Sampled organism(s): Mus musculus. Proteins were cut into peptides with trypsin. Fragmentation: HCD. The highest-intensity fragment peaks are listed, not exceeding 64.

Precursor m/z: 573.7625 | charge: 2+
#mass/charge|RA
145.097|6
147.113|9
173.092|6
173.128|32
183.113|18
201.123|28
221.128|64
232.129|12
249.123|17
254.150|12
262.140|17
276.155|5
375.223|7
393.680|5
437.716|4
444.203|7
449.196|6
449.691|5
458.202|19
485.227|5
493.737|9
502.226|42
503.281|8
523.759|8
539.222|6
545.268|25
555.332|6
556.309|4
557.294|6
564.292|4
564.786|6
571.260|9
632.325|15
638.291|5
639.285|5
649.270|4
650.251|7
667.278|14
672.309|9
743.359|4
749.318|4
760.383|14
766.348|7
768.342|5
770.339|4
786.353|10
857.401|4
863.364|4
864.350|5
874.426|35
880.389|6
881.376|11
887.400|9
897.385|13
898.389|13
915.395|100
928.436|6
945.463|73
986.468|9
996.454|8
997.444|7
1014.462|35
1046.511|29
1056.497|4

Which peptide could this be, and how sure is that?
TFQGHTNEVN - 99%

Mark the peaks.
221.128 a_2
232.129 y_2
249.123 b_2
393.680 b_7^2+
449.196 b_8-H2O^2+
449.691 b_8-NH3^2+
458.202 b_8^2+
571.260 b_5
672.309 b_6
768.342 b_7-H2O
770.339 y_7
786.353 b_7
880.389 y_8-H2O
881.376 y_8-NH3
887.400 a_8
897.385 b_8-H2O
898.389 b_8-H2O isotope
915.395 b_8
986.468 a_9
996.454 b_9-H2O
997.444 b_9-NH3
1014.462 b_9

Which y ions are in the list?
y2 and y7.

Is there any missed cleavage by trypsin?
None were missed.

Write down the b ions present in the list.
b2, b5, b6, b7, b8 and b9.

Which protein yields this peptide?
F-box-like/WD repeat-containing protein TBL1X (Tbl1x, Q9QXE7), residues 357 to 366; the same sequence is also encoded elsewhere (other genes: 1).